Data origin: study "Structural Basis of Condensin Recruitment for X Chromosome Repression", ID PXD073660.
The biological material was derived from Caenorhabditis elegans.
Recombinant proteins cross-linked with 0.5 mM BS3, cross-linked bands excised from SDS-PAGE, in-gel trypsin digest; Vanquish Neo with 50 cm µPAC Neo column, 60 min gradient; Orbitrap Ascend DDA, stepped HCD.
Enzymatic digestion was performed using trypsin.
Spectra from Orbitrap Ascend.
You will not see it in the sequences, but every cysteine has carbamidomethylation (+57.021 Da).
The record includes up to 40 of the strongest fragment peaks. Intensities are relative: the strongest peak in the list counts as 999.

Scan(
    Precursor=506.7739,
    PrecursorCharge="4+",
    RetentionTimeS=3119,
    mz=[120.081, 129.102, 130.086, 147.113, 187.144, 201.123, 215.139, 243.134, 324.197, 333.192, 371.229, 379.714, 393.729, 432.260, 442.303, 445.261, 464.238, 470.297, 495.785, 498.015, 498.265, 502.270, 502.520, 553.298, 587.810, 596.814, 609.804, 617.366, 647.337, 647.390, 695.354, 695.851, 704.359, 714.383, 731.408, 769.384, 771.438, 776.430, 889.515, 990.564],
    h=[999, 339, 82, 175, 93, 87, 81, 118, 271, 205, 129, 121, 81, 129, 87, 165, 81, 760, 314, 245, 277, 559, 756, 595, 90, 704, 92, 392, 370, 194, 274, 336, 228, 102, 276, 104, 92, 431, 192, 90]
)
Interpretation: KLEVFNTSDTLESKVWK
P(correct): 99%
Modifications: none
Chemical formula: C92H146N22O29
Monoisotopic mass: 2023.0626 Da
Precursor error: +1.9 ppm
Intensity explained: 91%
Bond coverage: 13 of 16
Species: Caenorhabditis elegans
Residues the ladder does not order: K1-E3, S13-K14
Marked peaks: 120.081 [immonium F] | 129.102 [y1-H2O] | 130.086 [y1-NH3] | 147.113 [y1] | 187.144 [internal TL-CO] | 215.139 [internal TL] | 243.134 [internal LE] | 324.197 [y5 2+] | 333.192 [y2] | 371.229 [b3] | 379.714 [y6-H2O 2+] | 432.260 [y3] | 442.303 [a4] | 445.261 [y7 2+] | 470.297 [b4] | 495.785 [y8 2+] | 502.270 [prec-H2O 4+] | 502.520 [prec-NH3 4+] | 553.298 [y9 2+] | 587.810 [y10-H2O 2+] | 596.814 [y10 2+] | 617.366 [b5] | 647.337 [y11 2+] | 647.390 [y5] | 695.354 [y12-H2O 2+] | 695.851 [y12-NH3 2+] | 704.359 [y12 2+] | 714.383 [b6-NH3] | 731.408 [b6] | 769.384 [y13-NH3 2+] | 776.430 [y6] | 889.515 [y7] | 990.564 [y8]